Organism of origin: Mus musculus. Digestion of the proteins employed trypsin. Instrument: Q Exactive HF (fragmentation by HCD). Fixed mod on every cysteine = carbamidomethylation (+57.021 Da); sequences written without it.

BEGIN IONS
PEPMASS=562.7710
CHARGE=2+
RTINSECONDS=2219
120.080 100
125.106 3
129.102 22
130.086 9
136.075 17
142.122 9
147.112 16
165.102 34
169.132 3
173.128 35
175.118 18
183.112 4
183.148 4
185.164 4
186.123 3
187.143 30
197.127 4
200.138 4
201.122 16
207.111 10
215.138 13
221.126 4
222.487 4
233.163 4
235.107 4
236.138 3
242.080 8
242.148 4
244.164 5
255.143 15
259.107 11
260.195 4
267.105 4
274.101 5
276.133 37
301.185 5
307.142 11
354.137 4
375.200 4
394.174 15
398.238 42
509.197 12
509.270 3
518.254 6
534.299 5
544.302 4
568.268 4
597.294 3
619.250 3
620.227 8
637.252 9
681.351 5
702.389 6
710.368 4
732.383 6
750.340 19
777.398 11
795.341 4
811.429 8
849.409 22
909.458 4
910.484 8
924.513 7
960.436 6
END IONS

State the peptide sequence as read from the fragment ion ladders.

With a charge of 2+, the precursor at m/z 562.7710 amounts to 1123.527 Da as a neutral molecule.

y ladder (C-terminus first), start = water + proton (19.018):
y1 147.112: +128.094 = K
y2 307.142: +160.030 = C(+57.02)
y3 394.174: +87.032 = S
y4 509.197: +115.023 = D
y5 637.252: +128.055 = Q
y6 750.340: +113.088 = L/I
y7 849.409: +99.069 = V
Between the last y ion and the whole peptide (MH+): 275.13 = possibly F + Q, or K + M(+15.99) (order not shown)

b series, N-terminal residue first, counted from a proton (1.007):
b2 276.133: +275.126 = possibly F + Q, or K + M(+15.99) (order not shown)
b3 375.200: +99.067 = V

Sequence with mass gaps: <275.126>VLQDSCK. I and L are not distinguished.

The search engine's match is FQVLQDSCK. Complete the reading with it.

The gap of 275.126 is FQ, calculated 275.127.
Calculated mass 1123.533 Da; observed 1123.527 Da.

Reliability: 99%
Fragment matches: 120.080: imm F, 129.102: y1-H2O, 130.086: y1-NH3, 147.112: y1, 259.107: b2-NH3, 276.133: b2, 307.142: y2, 375.200: b3, 394.174: y3, 509.197: y4, 619.250: y5-H2O, 620.227: y5-NH3, 637.252: y5, 750.340: y6, 849.409: y7